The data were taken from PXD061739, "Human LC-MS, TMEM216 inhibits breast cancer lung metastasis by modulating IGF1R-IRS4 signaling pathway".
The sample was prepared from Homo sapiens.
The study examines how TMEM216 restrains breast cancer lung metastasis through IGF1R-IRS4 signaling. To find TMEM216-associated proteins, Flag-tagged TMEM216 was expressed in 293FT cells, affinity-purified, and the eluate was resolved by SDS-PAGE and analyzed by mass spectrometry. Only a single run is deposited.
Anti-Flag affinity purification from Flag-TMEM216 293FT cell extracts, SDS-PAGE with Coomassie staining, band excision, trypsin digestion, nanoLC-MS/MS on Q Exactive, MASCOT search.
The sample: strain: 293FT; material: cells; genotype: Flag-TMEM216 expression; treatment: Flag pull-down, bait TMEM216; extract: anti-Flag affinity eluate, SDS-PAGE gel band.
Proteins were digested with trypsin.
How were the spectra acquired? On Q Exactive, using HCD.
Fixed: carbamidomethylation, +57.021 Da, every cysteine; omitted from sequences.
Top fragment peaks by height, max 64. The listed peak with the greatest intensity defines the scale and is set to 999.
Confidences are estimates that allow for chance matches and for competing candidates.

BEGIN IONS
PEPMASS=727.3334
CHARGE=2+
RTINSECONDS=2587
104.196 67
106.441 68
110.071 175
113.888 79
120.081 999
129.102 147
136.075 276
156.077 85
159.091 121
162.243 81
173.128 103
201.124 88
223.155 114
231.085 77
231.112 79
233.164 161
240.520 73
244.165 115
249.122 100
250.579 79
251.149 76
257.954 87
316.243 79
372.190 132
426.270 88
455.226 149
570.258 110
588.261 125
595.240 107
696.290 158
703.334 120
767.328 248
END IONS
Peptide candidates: {"(-17.03)-QLFTDVATGEM(+15.99)SR": "90%"}
Calculated monoisotopic mass: 1452.6555 Da; Precursor error: -2.2 ppm; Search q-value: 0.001; From protein: Tetratricopeptide repeat protein 27 (TTC27, Q6P3X3); Organism: Homo sapiens; Measured neutral mass: 1452.652 Da; Stretches of unproven order: Q1-F3, T4-D5, G9-R13
Assigned peaks: 120.081 immonium F; 231.112 int. FT-H2O; 249.122 int. FT; 372.190 b(3); 455.226 b(4)-H2O; 570.258 b(5)-H2O; 588.261 b(5); 595.240 y(5); 696.290 y(6); 703.334 y(7)-CH4SO; 767.328 y(7)